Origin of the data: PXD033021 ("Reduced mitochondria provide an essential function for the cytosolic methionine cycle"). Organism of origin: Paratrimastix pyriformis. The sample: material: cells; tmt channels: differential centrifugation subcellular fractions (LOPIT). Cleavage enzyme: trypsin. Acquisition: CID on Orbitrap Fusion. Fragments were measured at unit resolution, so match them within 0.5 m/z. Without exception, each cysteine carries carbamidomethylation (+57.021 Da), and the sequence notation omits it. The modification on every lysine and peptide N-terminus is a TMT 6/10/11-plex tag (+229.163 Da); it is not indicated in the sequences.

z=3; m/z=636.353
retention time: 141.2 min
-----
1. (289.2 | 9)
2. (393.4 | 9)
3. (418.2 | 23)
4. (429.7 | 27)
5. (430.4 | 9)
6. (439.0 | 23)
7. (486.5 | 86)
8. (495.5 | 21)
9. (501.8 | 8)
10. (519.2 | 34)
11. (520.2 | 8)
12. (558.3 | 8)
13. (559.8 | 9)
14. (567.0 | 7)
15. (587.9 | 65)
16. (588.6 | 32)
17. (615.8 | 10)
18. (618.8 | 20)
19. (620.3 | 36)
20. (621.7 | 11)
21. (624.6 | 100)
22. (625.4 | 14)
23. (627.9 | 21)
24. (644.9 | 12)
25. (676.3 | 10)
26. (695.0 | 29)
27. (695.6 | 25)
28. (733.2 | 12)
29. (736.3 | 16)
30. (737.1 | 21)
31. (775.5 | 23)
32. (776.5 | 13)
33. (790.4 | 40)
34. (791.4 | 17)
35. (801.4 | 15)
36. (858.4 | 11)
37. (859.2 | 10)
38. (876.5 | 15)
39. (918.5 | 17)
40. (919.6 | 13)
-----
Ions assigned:
y2	289.2
y3	418.2
y4	519.2
y5	620.3
y7	790.4
y8	918.5
y10 2+	567.0
b4	676.3
b5	775.5
b6	876.5
b7 2+	495.5
b8 2+	559.8
b9 2+	587.9
b11 2+	695.0
b7-H2O 2+	486.5
y4 13C	520.2
b5 13C	776.5
y7 13C	791.4
y8 13C	919.6
Possible identities: {"DAFLVTLQGLTTENR": "secure, 99%"}
Modified residues: only the fixed ones; Molecular formula: C81[13C]4H140N21[15N]O27; Intensity explained: 53%; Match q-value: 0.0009; Protein's organism: Paratrimastix pyriformis